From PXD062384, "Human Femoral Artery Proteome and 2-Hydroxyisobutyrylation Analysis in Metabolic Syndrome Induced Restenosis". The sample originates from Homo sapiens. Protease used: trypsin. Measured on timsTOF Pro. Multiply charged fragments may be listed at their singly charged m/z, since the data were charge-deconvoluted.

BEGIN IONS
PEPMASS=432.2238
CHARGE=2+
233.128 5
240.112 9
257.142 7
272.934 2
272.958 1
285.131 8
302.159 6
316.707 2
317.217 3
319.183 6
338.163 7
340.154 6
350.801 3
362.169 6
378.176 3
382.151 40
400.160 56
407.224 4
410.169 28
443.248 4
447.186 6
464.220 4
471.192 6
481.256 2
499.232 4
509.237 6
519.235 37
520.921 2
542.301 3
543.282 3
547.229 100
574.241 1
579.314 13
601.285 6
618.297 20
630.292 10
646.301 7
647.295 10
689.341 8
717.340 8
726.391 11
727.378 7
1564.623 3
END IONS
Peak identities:
* 547.229 = b4
* 400.160 = b3
* 382.151 = b3-H2O
* 519.235 = a4
* 410.169 = int. FDF
* 579.314 = y5
* 726.391 = y6
* 717.340 = b6
* 689.341 = a6
* 285.131 = b2
* 646.301 = b5
* 257.142 = a2
* 509.237 = int. FDFV
* 362.169 = int. DFV
* 317.217 = y3
Rank 1: HFDFVAK (prob. 0.99)
PTMs: none
Molecular formula: C42H58N10O10
Theoretical neutral mass: 862.4337 Da
Precursor mass error: -0.8 ppm
Matched intensity: 70%
Backbone bonds with an ion: 6 of 6
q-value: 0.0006
Species: Homo sapiens
Measured neutral mass: 862.433 Da
Stretches of unproven order: none